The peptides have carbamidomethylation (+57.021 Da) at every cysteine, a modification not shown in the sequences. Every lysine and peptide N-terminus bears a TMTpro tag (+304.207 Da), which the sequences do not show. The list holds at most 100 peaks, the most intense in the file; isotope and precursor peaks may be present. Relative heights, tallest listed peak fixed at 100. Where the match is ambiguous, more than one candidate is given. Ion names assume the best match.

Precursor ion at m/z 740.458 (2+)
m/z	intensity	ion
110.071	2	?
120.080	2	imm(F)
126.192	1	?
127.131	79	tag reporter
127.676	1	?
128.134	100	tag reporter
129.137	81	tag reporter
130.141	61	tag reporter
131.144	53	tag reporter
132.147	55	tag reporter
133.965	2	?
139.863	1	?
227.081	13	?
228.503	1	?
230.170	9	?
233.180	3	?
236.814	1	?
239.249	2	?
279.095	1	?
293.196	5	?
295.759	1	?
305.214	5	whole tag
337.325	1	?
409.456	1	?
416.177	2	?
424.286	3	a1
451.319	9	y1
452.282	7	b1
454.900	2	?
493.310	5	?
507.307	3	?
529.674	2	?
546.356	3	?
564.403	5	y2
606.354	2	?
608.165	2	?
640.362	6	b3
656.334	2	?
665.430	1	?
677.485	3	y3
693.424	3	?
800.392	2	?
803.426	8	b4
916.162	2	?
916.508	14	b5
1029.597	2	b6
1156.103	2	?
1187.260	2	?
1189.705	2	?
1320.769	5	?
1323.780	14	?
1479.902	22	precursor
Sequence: FSTYIIK - good, 95%
Mods: only the fixed ones
Formula: C59[13C]14H116N10[15N]4O17
Intensity explained: 83%
Precursor neutral mass: 1478.901 Da
Order not fixed by the main ion series: S2-T3

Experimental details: The digesting enzyme was trypsin. The mass spectrometer was Orbitrap Exploris 480. Note that fragments of known charge are reported as if singly charged.